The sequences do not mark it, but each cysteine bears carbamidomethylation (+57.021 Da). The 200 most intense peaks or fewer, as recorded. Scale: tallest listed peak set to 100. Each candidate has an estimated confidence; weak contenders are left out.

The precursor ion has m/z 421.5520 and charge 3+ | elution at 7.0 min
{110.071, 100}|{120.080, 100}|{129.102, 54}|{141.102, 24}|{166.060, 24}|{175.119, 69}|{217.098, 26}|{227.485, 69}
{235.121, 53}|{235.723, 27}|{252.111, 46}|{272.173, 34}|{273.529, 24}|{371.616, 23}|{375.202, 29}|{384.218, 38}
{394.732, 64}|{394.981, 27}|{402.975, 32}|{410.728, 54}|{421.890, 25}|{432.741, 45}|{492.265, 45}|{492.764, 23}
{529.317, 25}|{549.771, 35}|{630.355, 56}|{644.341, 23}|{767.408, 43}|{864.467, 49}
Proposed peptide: FNHPHTEKPR
Confidence in the match: confident
Other contenders: none
Mods: none | Elemental formula: C56H83N19O15 | Theoretical neutral mass: 1261.6316 Da | From protein: Kelch domain-containing protein 2 (KLHDC2, Q5E9A7) | Residues: 310-319 | Protein's organism: Bos taurus | Neutral mass: 1261.634 Da
Ion assignments:
- 110.071: immonium H
- 120.080: immonium F
- 175.119: y1
- 235.121: HP internal
- 252.111: NH internal
- 272.173: y2
- 375.202: y6-H2O^2
- 384.218: y6^2
- 432.741: y7^2
- 492.265: y8-H2O^2
- 492.764: y8-H2O^2+i
- 529.317: y4
- 549.771: y9-NH3^2
- 630.355: y5
- 767.408: y6
- 864.467: y7

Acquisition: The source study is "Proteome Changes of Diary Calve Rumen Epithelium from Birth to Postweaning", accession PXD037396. Organism: Bos taurus. Sample conditions: strain: Holstein; material: rumen epithelium. Digest: trypsin. Fragment spectra were generated by HCD and measured on Q Exactive HF.